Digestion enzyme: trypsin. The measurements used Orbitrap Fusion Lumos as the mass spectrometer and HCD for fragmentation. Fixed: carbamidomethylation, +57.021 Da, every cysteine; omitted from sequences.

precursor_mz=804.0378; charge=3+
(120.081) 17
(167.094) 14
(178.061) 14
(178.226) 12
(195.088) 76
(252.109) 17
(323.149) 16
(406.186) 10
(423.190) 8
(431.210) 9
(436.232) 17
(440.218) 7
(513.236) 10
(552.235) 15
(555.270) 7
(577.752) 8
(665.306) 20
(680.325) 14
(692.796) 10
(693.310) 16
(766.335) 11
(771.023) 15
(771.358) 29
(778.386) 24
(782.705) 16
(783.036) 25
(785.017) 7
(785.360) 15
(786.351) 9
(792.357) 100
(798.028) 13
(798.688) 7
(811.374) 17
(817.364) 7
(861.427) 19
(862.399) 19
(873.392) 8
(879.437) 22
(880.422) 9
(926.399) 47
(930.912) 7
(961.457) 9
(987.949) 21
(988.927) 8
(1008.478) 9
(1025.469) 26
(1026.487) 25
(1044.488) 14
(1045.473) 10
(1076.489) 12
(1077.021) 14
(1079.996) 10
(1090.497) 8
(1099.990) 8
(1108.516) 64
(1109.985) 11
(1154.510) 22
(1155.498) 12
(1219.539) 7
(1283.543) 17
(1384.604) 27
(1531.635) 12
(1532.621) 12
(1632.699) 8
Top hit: GHGAINDLTFTEEVDMKEM[Oxidation]EK (0.99)
PTMs: oxidation on M19; Calculated monoisotopic mass: 2409.0828 Da; Cleavages seen: 17 of 20; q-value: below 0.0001; Observed mass: 2409.092 Da; Order taken from the database: G1-H2, M19-K21
Identified fragments: y3 at 423.190 | y4 at 552.235 | y5 at 680.325 | y6 at 811.374 | y6^2 at 406.186 | y7 at 926.399 | y8 at 1025.469 | y8^2 at 513.236 | y9 at 1154.510 | y9^2 at 577.752 | y10 at 1283.543 | y11 at 1384.604 | y11^2 at 692.796 | y12 at 1531.635 | y12^2 at 766.335 | y13 at 1632.699 | y14^2 at 873.392 | y15^2 at 930.912 | y16^2 at 987.949 | y17^2 at 1044.488 | y18^2 at 1079.996 | y19^2 at 1108.516 | b2 at 195.088 | b3 at 252.109 | b4 at 323.149 | b5 at 436.232 | b7 at 665.306 | b8 at 778.386 | b9 at 879.437 | b9^2 at 440.218 | b10 at 1026.487 | b13^2 at 693.310 | y19-NH3^2 at 1099.990 | b9-H2O at 861.427 | b9-NH3 at 862.399 | b9-H2O^2 at 431.210 | b10-H2O at 1008.478 | b11-H2O^2 at 555.270 | a2 at 167.094 | parent-CH4SO^3 at 782.705 | parent-H2O^3 at 798.028 | immonium F at 120.081 | parent-CH4SO^3 M+1 at 783.036